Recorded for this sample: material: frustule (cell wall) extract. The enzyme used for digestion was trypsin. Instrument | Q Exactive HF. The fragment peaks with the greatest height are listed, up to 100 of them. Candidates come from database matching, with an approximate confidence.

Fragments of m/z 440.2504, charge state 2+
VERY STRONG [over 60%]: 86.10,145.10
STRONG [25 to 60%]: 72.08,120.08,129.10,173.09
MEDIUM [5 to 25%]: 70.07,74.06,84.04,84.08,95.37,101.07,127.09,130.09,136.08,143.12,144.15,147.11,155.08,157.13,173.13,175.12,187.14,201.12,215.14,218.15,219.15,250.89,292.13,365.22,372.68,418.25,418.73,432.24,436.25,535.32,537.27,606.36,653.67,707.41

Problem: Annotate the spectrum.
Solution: y1 147.11, y2 218.15, y3 365.22, y4 436.25, y5 535.32, y6 606.36, y7 707.41, b2 173.09, y1-H2O 129.10, y1-NH3 130.09, y2-NH3 201.12, b2-H2O 155.08, a1 74.06, a2 145.10, imm V 72.08, imm K-NH3 84.08, imm F 120.08

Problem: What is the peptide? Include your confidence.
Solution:
#1 TATAVAFAK 99%

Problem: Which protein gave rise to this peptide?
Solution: 30S ribosomal protein S9, chloroplastic (CAUS1442_LOCUS4305, A0A7R9WQL5), residues 79 to 87.

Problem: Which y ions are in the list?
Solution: y1, y2, y3, y4, y5, y6 and y7.

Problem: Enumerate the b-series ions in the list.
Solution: b2.

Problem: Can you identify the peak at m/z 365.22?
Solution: m/z 365.22, ion y3, the last 3 residues (FAK), charge 1+.